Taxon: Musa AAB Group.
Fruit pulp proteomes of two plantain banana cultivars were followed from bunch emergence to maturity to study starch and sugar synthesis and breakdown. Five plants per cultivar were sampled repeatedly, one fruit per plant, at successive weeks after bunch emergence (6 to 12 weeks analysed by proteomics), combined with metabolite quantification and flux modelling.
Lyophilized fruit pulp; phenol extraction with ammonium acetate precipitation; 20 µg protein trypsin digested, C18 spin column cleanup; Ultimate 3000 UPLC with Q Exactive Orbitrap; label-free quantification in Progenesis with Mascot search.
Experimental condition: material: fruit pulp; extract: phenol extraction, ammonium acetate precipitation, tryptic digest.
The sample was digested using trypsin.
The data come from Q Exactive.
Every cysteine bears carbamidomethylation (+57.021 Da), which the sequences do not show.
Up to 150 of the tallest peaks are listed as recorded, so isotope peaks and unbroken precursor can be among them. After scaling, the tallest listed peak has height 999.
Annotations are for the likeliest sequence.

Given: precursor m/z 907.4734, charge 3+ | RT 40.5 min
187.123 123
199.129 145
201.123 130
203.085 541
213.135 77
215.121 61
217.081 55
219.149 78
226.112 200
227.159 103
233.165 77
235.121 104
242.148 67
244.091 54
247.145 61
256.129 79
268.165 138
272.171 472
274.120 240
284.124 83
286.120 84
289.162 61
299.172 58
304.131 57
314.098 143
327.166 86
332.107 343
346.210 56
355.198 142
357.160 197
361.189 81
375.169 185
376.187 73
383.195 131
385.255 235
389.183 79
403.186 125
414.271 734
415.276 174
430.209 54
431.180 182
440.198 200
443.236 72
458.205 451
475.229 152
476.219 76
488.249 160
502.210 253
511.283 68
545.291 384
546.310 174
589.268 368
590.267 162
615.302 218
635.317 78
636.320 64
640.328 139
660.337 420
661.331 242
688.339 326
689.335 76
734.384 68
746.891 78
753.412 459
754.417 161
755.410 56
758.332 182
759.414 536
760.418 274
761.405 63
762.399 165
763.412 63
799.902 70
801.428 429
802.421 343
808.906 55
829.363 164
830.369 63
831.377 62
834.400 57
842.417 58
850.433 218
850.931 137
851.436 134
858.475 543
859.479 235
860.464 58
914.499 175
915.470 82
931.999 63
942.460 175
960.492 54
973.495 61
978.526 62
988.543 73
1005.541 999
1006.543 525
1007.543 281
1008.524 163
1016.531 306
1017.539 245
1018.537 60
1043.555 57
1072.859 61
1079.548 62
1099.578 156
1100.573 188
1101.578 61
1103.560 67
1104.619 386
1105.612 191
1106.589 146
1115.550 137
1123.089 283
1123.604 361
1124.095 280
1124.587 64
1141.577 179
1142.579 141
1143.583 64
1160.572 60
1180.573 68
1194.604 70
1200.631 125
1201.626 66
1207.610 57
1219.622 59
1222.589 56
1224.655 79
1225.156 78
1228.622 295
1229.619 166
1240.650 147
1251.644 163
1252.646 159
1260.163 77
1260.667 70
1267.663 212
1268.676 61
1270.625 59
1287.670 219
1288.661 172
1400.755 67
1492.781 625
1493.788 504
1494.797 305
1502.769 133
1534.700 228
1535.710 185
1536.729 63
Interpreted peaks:
- y9+, 1005.541
- y4+, 414.271
- y14+, 1492.781
- y8+, 858.475
- b2+, 203.085
- y7+, 759.414
- y9+ iso1, 1006.543
- y14+ iso1, 1493.788
- b5-H2O+, 458.205
- y6+, 660.337
- y10+, 1104.619
- y14+ iso2, 1494.797
- b12+, 1228.622
- y21++, 1123.089
- y9+ iso2, 1007.543
- y7+ iso1, 760.418
- b3+, 274.120
- y8+ iso1, 859.479
- b25++, 1287.670
- y11+, 1267.663
- b4-H2O+, 357.160
- b4+, 375.169
- y4+ iso1, 415.276
- b12+ iso1, 1229.619
- int. PGAYV, 488.249
- y4-NH3++, 199.129
- int. PADVKE, 640.328
- int. LPG, 268.165
- b11+, 1115.550
- int. PADV, 383.195
- a12+, 1200.631
- int. MPG, 286.120
- int. PAD, 284.124
- int. PGAY, 389.183
- y14++, 746.891
- int. PGAYVF, 635.317
- b5+, 476.219
- b16-H2O++, 799.902
- int. PADVK, 511.283
- a12+ iso1, 1201.626
- int. PGAYVF iso1, 636.320
- y17++, 931.999
- b21-H2O++, 1079.548
- y11+ iso1, 1268.676
- int. MAT, 304.131
- b24-NH3++, 1222.589
- int. VFV, 346.210
- b16++, 808.906
Leading candidate: AMATTPADVKELPGAYVFVVDMPGLK
Estimated confidence: 99%
Theoretical neutral mass: 2719.3965 Da | Bonds covered: 15 of 25 | From protein: (wild Malaysian banana) hypothetical protein (GSMUA_324010.1, A0A804KYL6) | Location: 43-68 | Neutral mass: 2719.398 Da | Order not fixed by the main ion series: A1-M2, P6-V9, K10-E11, P13-A15, D21-M22, P23-L25